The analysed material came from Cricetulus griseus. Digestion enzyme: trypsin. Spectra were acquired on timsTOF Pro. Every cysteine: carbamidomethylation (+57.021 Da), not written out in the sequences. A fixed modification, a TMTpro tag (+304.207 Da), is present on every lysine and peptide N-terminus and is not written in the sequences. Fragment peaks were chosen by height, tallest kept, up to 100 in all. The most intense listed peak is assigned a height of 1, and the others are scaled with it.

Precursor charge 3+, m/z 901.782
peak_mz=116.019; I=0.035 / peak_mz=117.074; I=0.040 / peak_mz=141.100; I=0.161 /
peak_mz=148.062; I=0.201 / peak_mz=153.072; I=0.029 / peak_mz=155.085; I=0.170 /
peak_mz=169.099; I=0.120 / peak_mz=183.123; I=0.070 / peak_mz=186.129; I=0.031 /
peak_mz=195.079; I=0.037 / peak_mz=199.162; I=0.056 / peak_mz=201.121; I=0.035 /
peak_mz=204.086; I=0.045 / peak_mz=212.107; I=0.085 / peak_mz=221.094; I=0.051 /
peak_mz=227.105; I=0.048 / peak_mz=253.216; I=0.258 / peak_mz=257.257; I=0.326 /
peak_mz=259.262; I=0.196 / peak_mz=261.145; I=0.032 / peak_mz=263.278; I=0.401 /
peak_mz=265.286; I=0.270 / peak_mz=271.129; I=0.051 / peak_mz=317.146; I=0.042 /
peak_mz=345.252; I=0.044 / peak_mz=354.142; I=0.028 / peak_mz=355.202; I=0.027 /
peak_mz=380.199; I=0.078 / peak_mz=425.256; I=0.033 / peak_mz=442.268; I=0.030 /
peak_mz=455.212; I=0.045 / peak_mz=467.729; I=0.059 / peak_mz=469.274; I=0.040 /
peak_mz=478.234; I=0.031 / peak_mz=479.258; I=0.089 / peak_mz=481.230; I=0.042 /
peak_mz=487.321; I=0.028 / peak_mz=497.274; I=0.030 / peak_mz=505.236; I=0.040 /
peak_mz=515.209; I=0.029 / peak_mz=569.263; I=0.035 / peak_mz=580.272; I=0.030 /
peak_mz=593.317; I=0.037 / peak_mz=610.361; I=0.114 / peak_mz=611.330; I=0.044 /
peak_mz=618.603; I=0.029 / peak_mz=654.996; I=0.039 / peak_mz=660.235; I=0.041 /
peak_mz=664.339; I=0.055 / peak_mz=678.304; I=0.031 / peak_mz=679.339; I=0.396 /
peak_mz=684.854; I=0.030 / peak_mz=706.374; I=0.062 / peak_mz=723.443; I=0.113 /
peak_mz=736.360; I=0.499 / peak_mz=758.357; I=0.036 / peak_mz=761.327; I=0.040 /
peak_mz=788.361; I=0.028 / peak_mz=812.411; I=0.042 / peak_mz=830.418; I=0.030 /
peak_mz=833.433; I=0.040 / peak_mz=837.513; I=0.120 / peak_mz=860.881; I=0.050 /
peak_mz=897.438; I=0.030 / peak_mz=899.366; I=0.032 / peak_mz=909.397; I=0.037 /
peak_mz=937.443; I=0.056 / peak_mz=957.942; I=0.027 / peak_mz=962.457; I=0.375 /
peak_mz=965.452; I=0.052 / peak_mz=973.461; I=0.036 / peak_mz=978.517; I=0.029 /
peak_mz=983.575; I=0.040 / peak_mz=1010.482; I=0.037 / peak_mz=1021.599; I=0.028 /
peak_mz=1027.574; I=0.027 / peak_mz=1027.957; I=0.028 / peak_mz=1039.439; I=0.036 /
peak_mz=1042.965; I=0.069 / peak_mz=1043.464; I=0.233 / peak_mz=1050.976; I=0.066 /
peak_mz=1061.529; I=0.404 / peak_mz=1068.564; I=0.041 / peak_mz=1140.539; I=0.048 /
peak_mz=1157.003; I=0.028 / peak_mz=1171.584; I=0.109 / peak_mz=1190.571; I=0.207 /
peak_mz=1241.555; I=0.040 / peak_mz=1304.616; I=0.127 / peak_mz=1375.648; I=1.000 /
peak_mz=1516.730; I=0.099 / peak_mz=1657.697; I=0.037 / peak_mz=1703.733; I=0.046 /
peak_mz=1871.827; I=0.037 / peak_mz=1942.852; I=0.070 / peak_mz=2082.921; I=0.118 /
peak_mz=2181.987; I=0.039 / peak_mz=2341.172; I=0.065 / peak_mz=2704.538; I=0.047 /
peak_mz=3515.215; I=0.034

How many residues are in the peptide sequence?
Its length is 23 residues.

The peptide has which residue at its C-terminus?
E, glutamate.

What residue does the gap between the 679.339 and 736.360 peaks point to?
The distance between the peaks is 57.021, which fits the residue mass of glycine (G), 57.021.

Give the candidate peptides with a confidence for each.
DCVGPEVENACANPAAGTVILLE - secure, 99%

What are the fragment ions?
148.06	y1
261.15	y2
455.21	internal PEVE
487.32	y4
497.27	internal PAAGTV
580.27	b2
679.34	b3
736.36	b4
962.46	b6
983.58	y10
1061.53	b7
1190.57	b8
1304.62	b9
1375.65	b10
1703.73	b13-NH3
1871.83	b15-NH3
1942.85	b16-NH3